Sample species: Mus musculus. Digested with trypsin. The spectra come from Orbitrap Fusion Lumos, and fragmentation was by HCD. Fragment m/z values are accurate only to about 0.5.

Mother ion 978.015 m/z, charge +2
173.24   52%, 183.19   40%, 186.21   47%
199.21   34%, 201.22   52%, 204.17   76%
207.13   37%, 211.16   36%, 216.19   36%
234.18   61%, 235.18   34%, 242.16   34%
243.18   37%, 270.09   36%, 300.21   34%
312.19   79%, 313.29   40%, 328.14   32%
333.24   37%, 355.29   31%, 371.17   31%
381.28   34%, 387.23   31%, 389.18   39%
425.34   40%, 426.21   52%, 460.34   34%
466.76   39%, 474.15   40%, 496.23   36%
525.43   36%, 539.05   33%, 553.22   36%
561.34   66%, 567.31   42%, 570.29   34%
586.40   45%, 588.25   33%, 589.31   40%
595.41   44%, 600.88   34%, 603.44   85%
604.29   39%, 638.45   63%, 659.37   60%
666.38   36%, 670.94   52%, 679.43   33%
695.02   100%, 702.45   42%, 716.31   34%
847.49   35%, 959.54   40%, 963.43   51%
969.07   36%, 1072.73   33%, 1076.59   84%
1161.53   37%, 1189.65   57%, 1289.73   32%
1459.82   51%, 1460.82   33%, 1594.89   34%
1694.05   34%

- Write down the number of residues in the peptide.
  A total of 17 residues.

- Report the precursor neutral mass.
  1954.015 Da, where the mass equals 2 times (m/z − 1.00728).

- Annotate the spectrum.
  y2 +SK at 234.18, y3 +V at 333.24, y4 +Y at 496.23, y5 +A at 567.31, y6 +A at 638.45, b4 at 474.15, b5 +E at 603.44, b6 +V at 702.45, b8 +FN at 963.43, b9 +I at 1076.59, b10 +L at 1189.65, b13 +QAA at 1459.82, prec-H2O++ at 969.07, b5 isotope at 604.29, b13 isotope at 1460.82

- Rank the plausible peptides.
  #1 STREEVFNILQAAYVSK (secure, 99%)

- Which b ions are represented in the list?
  b4, b5, b6, b8, b9, b10 and b13.

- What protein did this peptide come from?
  Hepatocyte growth factor receptor (Met, P16056), residues 307 to 323.

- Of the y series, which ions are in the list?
  y2, y3, y4, y5 and y6.